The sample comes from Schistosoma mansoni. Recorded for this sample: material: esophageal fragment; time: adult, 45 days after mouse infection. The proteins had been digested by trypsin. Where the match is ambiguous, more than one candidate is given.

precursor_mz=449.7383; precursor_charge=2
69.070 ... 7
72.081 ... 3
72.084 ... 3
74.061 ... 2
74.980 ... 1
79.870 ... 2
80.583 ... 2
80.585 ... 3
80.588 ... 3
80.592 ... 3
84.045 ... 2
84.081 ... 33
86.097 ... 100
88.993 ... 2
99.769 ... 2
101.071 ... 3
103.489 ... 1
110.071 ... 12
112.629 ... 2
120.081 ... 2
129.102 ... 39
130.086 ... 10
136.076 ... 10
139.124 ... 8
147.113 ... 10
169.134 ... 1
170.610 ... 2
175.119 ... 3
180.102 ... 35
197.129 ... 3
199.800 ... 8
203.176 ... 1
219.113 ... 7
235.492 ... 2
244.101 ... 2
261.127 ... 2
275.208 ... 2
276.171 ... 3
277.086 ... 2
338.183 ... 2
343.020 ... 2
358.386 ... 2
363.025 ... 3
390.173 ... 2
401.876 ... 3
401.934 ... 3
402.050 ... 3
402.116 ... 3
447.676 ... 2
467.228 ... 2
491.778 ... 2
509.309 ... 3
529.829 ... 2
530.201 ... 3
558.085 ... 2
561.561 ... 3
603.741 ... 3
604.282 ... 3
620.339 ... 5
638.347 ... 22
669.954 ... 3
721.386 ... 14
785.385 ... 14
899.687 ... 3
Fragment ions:
147.113 y1 +K
275.208 y2 +K
509.309 y4 +SF
638.347 y5 +E
785.385 y6 +M(ox)
261.127 b2 +IM(ox)
390.173 b3 +E
129.102 y1-H2O
130.086 y1-NH3
620.339 y5-H2O
721.386 y6-CH4SO
197.129 b2-CH4SO
84.045 imm. E-H2O
84.081 imm. K-NH3
86.097 imm. L/I
120.081 imm. F
Top hit: IM(ox)ESFKK
P(correct): 99%
Modified residues: oxidation on M2
Molecular formula: C40H67N9O12S
Bonds covered: 5 of 6
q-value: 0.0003
Precursor neutral mass: 897.462 Da
Residues the ladder does not order: S4-F5